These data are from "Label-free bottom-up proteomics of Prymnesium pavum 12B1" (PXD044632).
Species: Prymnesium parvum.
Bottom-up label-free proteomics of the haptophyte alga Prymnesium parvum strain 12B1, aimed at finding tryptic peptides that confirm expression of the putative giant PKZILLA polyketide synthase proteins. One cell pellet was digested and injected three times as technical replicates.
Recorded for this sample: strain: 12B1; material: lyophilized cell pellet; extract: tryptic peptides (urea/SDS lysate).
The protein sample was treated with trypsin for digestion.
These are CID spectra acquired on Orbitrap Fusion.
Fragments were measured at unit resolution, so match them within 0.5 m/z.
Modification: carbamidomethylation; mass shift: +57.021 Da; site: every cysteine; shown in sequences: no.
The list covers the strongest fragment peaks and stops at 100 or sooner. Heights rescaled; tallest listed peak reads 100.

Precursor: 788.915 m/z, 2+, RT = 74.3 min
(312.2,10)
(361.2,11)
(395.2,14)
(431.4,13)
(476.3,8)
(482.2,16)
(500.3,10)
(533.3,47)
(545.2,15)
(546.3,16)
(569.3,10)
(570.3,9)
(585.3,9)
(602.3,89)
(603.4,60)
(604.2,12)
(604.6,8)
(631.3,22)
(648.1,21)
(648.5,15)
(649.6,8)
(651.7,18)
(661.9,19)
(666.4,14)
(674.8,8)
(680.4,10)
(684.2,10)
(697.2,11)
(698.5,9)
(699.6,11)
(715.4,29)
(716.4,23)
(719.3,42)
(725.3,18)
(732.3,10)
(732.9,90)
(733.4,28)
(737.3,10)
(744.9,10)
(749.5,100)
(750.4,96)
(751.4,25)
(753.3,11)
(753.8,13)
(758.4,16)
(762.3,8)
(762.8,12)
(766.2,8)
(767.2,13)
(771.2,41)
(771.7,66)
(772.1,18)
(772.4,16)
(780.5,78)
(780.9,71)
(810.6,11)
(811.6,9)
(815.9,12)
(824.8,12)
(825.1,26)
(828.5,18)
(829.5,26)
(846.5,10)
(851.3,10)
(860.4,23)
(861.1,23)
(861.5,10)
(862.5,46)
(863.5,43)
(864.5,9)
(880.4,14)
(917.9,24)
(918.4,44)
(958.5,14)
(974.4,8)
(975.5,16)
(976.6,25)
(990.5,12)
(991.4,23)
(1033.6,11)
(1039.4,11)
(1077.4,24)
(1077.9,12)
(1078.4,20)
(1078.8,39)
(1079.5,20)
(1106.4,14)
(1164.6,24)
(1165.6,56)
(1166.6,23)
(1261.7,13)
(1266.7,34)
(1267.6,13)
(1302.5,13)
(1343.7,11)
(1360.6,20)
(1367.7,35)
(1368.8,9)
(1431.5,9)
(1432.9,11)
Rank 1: LPTTSSQLFGNNVAK
How sure: confident
Molecular formula: C69H113N19O23
Calculated mass: 1575.8257 Da
Cleavages seen: 9 of 14
Protein's organism: Prymnesium parvum
Measured neutral mass: 1575.815 Da
Interpreted peaks: 431.4 y(4)+ | 545.2 y(5)+ | 602.3 y(6)+ | 749.5 y(7)+ | 862.5 y(8)+ | 990.5 y(9)+ | 1077.4 y(10)+ | 1164.6 y(11)+ | 312.2 b(3)+ | 500.3 b(5)+ | 715.4 b(7)+ | 828.5 b(8)+ | 975.5 b(9)+ | 585.3 y(6)-NH3+ | 674.8 y(13)-H2O++ | 395.2 b(4)-H2O+ | 482.2 b(5)-H2O+ | 569.3 b(6)-H2O+ | 810.6 b(8)-H2O+ | 958.5 b(9)-NH3+